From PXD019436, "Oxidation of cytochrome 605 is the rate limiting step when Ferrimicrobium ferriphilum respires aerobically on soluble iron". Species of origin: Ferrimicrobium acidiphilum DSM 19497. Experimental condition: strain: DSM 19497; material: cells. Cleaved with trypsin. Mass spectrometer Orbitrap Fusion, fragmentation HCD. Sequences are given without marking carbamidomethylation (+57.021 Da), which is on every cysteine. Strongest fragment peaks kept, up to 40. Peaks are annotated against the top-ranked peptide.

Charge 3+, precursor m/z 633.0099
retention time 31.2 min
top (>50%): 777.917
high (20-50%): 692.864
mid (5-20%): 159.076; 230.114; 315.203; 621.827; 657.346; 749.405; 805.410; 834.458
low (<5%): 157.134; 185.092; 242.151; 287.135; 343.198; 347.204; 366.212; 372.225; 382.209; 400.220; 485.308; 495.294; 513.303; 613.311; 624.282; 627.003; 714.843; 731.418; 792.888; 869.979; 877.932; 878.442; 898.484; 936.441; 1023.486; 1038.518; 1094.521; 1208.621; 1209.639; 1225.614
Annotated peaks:
  347.204 y(3) +TAR
  731.418 y(6) +RLD
  366.212 y(6)^2+
  621.827 y(11)^2+
  657.346 y(12)^2+ +A
  692.864 y(13)^2+ +A
  749.405 y(14)^2+ +L
  777.917 y(15)^2+ +G
  834.458 y(16)^2+ +I
  869.979 y(17)^2+ +A
  898.484 y(18)^2+ +G
  159.076 b(2) +TG
  230.114 b(3) +A
  343.198 b(4) +I
  400.220 b(5) +G
  513.303 b(6) +L
  1225.614 y(11)-NH3
  613.311 y(11)-NH3^2+
  382.209 b(5)-H2O
  495.294 b(6)-H2O
  315.203 a(4)
  372.225 a(5)
  485.308 a(6)
  627.003 parent-H2O^3+
  242.151 internal GAI
Putative IDs:
1. TGAIGLAAPEVADRLDTAR - 99%
Mods: none
Elemental formula: C80H137N25O28
Calculated mass: 1896.0065 Da
Error: +0.7 ppm
Bonds covered: 10 of 18